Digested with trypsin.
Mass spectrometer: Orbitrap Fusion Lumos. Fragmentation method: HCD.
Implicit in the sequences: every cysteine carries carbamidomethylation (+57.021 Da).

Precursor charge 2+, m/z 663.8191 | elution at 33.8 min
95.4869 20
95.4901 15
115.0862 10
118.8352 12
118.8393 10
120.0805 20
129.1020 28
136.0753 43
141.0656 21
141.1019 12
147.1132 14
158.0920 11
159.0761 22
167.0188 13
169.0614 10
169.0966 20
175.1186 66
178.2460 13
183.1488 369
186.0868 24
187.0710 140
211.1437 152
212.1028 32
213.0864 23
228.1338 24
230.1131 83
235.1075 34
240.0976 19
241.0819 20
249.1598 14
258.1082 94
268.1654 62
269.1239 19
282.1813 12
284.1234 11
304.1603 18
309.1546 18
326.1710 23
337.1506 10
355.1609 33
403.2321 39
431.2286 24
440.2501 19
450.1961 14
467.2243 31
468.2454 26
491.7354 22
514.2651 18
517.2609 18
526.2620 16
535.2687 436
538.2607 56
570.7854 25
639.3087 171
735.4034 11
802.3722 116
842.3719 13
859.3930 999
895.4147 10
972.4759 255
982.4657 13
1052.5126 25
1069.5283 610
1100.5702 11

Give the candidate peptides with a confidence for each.
AN[+0.9840]APIGYTAYER
Estimated confidence: 98%
Lower-ranked matches: none

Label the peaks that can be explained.
136.0753 is immonium Y, 141.1019 is int AP-CO, 158.0920 is y1-NH3, 159.0761 is a2, 169.0614 is b2-H2O, 169.0966 is int AP, 175.1186 is y1, 183.1488 is int PI-CO, 187.0710 is b2, 211.1437 is int PI, 230.1131 is a3, 235.1075 is int AY, 240.0976 is b3-H2O, 241.0819 is b3-NH3, 258.1082 is b3, 268.1654 is int PIG, 282.1813 is int API, 284.1234 is int N[+0.9840]AP, 304.1603 is y2, 337.1506 is b4-H2O, 355.1609 is b4, 431.2286 is int PIGY, 440.2501 is a5, 450.1961 is y3-NH3, 467.2243 is y3, 468.2454 is b5, 526.2620 is y9-H2O++, 535.2687 is y9++, 538.2607 is y4, 570.7854 is y10++, 639.3087 is y5, 802.3722 is y6, 842.3719 is y7-NH3, 859.3930 is y7, 972.4759 is y8, 1052.5126 is y9-NH3, 1069.5283 is y9

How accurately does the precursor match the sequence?
With a calculated m/z of 663.8199, the error comes to -1.2 ppm.

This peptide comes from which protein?
Peptidase M6 (CUB97_03000, A0A2M8M7Z6), residues 365 to 376 (shared; other genes: 13).